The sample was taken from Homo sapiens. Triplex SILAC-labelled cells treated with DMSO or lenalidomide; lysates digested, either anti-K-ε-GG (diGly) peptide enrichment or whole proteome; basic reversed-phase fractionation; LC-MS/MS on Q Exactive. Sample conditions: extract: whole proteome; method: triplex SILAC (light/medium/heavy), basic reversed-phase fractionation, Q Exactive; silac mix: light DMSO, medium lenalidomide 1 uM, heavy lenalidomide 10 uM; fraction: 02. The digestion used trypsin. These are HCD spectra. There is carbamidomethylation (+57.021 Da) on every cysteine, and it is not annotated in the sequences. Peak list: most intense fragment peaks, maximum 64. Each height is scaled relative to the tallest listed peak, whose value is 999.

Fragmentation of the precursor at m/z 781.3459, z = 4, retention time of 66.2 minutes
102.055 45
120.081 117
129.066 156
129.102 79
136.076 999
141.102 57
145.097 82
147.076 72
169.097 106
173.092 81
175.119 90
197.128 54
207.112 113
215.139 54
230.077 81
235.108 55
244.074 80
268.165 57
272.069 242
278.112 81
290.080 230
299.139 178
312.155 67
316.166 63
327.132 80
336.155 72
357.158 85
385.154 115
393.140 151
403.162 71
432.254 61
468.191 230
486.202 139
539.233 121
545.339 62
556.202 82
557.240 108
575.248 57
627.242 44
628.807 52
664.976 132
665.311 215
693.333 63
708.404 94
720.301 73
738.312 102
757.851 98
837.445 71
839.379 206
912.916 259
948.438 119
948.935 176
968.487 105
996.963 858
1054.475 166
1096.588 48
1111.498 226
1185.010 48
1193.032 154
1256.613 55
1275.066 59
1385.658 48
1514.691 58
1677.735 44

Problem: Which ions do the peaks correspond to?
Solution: 175.12: y1 | 432.25: y3 | 545.34: y4 | 708.40: y5 | 837.45: y6 | 968.49: y7 | 1096.59: y8 | 1256.61: y9 | 628.81: y9^2 | 1385.66: y10 | 693.33: y10^2 | 1514.69: y11 | 757.85: y11^2 | 839.38: y12^2 | 912.92: y13^2 | 948.44: y14^2 | 996.96: y15^2 | 664.98: y15^3 | 1054.48: y16^2 | 1111.50: y17^2 | 1193.03: y18^2 | 290.08: b2 | 403.16: b3 | 575.25: b5 | 738.31: b6 | 272.07: b2-18 | 385.15: b3-18 | 486.20: b4-18 | 557.24: b5-18 | 720.30: b6-18 | 102.06: a1 | 141.10: int. PA-28 | 145.10: int. TA-28 | 169.10: int. PA | 173.09: int. TA | 197.13: int. LT-18 | 207.11: int. AY-28 | 215.14: int. LT | 230.08: int. ND | 235.11: int. AY | 278.11: int. YN | 299.14: int. YY-28 | 316.17: int. PAF | 327.13: int. YY | 336.16: int. TAY | 393.14: int. YND | 556.20: int. YYND | 120.08: imm F | 136.08: imm Y | 665.31: y15^3 M+1 | 948.94: y14^2 M+1

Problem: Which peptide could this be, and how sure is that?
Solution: {"ECLTAYYNDPAFYEECKMEYLKER": "confident"}

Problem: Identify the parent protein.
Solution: COX assembly mitochondrial protein homolog (CMC1, Q7Z7K0), residues 62 to 85.

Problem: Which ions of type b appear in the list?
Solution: b2, b3, b5 and b6.